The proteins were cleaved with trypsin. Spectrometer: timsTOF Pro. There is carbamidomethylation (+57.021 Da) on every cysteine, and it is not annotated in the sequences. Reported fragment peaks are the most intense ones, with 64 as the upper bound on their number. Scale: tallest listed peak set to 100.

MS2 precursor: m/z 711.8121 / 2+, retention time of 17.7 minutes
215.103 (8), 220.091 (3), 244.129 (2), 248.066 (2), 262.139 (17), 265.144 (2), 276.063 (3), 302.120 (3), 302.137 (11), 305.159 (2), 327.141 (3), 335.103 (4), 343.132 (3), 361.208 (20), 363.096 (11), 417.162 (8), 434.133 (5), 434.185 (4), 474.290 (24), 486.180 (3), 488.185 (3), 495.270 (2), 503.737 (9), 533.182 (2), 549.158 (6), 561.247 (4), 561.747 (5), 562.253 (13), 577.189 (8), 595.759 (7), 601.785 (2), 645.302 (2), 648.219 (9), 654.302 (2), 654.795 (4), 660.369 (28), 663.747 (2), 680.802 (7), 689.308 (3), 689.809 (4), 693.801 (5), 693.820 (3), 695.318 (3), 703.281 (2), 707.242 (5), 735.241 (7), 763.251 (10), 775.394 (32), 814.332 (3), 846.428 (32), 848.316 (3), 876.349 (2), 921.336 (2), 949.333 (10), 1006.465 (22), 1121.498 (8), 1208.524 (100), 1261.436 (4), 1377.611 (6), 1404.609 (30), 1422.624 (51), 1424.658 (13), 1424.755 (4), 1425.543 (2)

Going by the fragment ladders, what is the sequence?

The precursor ion at m/z 711.8121 carries charge 2+, so its neutral mass is 1421.610 Da.

y ladder (C-terminus first), start = water + proton (19.018):
y2 262.139: +243.121 = maybe D + K, or R + S; order not shown
y3 361.208: +99.069 = V
y4 474.290: +113.082 = L/I
y5 660.369: +186.079 = W
y6 775.394: +115.025 = D
y7 846.428: +71.034 = A
y8 1006.465: +160.037 = C(+57.02)
y9 1121.498: +115.033 = D
y10 1208.524: +87.026 = S
Step from the last y ion to MH+: 214.09 = maybe D + V; order not shown

Beginning at a proton (1.007), read the b ions from the N-terminus:
b2 215.103: +214.096 = maybe D + V; order not shown
b3 302.137: +87.034 = S
b4 417.162: +115.025 = D
b5 577.189: +160.027 = C(+57.02)
b6 648.219: +71.030 = A
b7 763.251: +115.032 = D
b8 949.333: +186.082 = W

So far the sequence reads {214.096}SDCADWLV{243.121}, with masses in place of the unread parts. L = Leu or Ile.

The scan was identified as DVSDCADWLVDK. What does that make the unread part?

214.096 Da is DV, whose residues add up to 214.095.
243.121 Da is DK, whose residues add up to 243.122.
Total: 1421.613 Da calculated, 1421.610 Da from the precursor.

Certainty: near certain
Ions assigned:
b2: 215.103
y2-H2O: 244.129
y2: 262.139
int DC: 276.063
b3: 302.137
y3: 361.208
int SDC: 363.096
b4: 417.162
int SDCA: 434.133
y4: 474.290
y8^2: 503.737
int CADW: 533.182
y9^2: 561.247
y9^2 M+1: 561.747
b5: 577.189
y10-H2O^2: 595.759
y11-H2O^2: 645.302
b6: 648.219
y11^2: 654.302
y5: 660.369
b7: 763.251
y6: 775.394
y7: 846.428
a8: 921.336
b8: 949.333
y8: 1006.465
y9: 1121.498
y10: 1208.524
parent: 1422.624